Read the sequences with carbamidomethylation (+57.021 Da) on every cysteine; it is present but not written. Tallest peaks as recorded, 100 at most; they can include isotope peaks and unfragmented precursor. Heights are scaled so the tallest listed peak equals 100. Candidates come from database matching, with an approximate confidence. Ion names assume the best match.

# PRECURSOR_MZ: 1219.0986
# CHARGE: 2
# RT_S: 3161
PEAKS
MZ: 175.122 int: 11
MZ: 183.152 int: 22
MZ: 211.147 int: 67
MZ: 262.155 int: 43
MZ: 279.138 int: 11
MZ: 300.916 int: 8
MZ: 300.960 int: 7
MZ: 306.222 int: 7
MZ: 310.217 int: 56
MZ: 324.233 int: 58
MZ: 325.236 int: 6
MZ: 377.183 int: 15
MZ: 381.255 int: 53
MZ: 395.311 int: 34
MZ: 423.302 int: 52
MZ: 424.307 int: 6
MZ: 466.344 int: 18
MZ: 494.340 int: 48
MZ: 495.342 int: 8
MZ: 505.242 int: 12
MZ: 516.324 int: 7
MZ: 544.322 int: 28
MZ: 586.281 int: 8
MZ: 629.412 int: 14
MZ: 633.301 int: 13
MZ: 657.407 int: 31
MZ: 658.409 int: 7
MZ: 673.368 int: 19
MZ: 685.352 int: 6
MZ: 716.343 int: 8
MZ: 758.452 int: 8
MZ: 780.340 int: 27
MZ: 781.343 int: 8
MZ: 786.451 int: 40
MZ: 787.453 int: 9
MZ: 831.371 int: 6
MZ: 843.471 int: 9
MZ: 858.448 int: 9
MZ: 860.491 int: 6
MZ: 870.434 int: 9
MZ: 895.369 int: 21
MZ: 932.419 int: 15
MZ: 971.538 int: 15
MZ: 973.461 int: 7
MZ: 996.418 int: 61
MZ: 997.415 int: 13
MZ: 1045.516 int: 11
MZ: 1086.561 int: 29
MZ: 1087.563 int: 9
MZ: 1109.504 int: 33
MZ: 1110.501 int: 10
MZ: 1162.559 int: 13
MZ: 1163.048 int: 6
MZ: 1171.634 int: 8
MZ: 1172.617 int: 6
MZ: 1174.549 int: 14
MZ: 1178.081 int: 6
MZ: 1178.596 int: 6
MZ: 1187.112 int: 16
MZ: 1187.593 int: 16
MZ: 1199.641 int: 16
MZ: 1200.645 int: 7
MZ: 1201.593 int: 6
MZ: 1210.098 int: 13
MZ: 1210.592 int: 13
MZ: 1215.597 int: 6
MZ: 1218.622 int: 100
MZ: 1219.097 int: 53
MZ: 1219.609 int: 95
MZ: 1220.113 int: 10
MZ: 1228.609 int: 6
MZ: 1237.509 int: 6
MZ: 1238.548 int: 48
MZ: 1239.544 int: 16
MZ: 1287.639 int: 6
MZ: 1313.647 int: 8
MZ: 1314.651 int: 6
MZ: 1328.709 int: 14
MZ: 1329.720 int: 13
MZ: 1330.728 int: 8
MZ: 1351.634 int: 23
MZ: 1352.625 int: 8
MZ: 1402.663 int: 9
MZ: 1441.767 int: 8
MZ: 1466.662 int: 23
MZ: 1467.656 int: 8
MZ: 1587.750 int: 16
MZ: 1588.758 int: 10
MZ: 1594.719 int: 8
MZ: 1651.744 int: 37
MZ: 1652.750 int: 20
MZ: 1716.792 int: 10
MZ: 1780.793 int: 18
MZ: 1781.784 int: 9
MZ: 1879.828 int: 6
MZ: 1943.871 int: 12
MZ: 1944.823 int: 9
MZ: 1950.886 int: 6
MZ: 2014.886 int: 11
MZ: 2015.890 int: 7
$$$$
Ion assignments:
175.122: y1
262.155: y2
377.183: y3
505.242: y4
633.301: y5
780.340: y6
895.369: y7
996.418: y8
1109.504: y9
1238.548: y10
1351.634: y11
1466.662: y12
1594.719: y13
1651.744: y14
1780.793: y15
1943.871: y16
2014.886: y17
1162.559: y20++
211.147: b2
324.233: b3
423.302: b4
494.340: b5
657.407: b6
786.451: b7
843.471: b8
971.538: b9
1086.561: b10
1199.641: b11
1441.767: b13
716.343: y6-CH4SO
831.371: y7-CH4SO
932.419: y8-CH4SO
1174.549: y10-CH4SO
1287.639: y11-CH4SO
1402.663: y12-CH4SO
1587.750: y14-CH4SO
1716.792: y15-CH4SO
1950.886: y17-CH4SO
306.222: b3-H2O
183.152: a2
466.344: a5
629.412: a6
758.452: a7
1210.098: precursor-H2O++
1219.097: precursor++
310.217: internal PLV
381.255: internal PLVA
544.322: internal PLVAY
673.368: internal PLVAYE
325.236: b3 M+1
424.307: b4 M+1
495.342: b5 M+1
658.409: b6 M+1
781.343: y6 M+1
787.453: b7 M+1
997.415: y8 M+1
1087.563: b10 M+1
1110.501: y9 M+1
1200.645: b11 M+1
1210.592: precursor-H2O++ M+1
1219.609: precursor++ M+1
1220.113: precursor++ M+2
1239.544: y10 M+1
1467.656: y12 M+1
1588.758: y14-CH4SO M+1
1652.750: y14 M+1
1781.784: y15 M+1
2015.890: y17 M+1
ID: LPLVAYEGQDIEITDM(ox)QQDSR
Estimated probability: 99%
PTMs: oxidation on M16 | Intensity explained: 79% | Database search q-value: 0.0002 | Source protein: UDP-N-acetylmuramoyl-L-alanyl-D-glutamate--2,6-diaminopimelate ligase (murE, A0A1D2LWG4) | Species: Brochothrix thermosphacta | Neutral mass: 2436.183 Da

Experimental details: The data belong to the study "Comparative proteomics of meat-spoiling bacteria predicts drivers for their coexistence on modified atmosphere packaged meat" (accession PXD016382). Experimental condition: material: bacterial cells; medium: meat simulation medium; time: exponential growth phase. The sample was digested using trypsin. Instrument: Q Exactive HF-X, HCD.